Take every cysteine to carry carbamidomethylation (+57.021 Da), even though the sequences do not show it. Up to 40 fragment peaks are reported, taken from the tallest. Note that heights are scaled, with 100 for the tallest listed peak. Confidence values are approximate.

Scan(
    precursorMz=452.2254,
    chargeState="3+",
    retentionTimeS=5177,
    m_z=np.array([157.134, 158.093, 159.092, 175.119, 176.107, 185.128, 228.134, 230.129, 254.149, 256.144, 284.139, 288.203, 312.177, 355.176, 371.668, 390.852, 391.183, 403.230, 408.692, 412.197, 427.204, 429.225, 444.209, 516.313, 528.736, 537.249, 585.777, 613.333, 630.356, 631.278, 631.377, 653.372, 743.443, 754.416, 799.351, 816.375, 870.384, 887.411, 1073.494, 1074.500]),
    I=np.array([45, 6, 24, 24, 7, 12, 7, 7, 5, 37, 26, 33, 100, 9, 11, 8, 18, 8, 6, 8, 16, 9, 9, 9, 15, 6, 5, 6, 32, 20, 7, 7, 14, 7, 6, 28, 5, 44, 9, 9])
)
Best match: ALPWAGQGFDHR [high, 99%]
Molecular formula: C62H87N19O16 | Theoretical neutral mass: 1353.6578 Da | Matched intensity: 70% | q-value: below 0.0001 | Protein match: Uroporphyrinogen decarboxylase (B9G79_02225, A0A1Z3N4R5) | Position in protein: 246-257 | Measured neutral mass: 1353.654 Da
Marked peaks:
| m/z | ion |
|---|---|
| 157.134 | a(2) |
| 158.093 | y(1)-NH3 |
| 159.092 | imm. W |
| 175.119 | y(1) |
| 185.128 | b(2) |
| 256.144 | internal PW-CO |
| 284.139 | internal PW |
| 312.177 | y(2) |
| 355.176 | internal PWA |
| 371.668 | y(6)-NH3^2+ |
| 390.852 | y(10)^3+ |
| 408.692 | y(7)^2+ |
| 412.197 | internal PWAG |
| 427.204 | y(3) |
| 444.209 | y(8)^2+ |
| 528.736 | y(9)-NH3^2+ |
| 537.249 | y(9)^2+ |
| 585.777 | y(10)^2+ |
| 799.351 | y(7)-NH3 |
| 816.375 | y(7) |
| 870.384 | y(8)-NH3 |
| 887.411 | y(8) |
| 1073.494 | y(9) |
| 1074.500 | y(9) 13C |

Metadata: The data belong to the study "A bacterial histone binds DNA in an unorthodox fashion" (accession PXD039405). Conditions of this sample: organism: Bdellovibrio bacteriovorus; material: cells; extract: whole cell extract; method: Q Exactive, HCD, 120 min gradient. Proteins were digested with trypsin. Fragmentation method: HCD.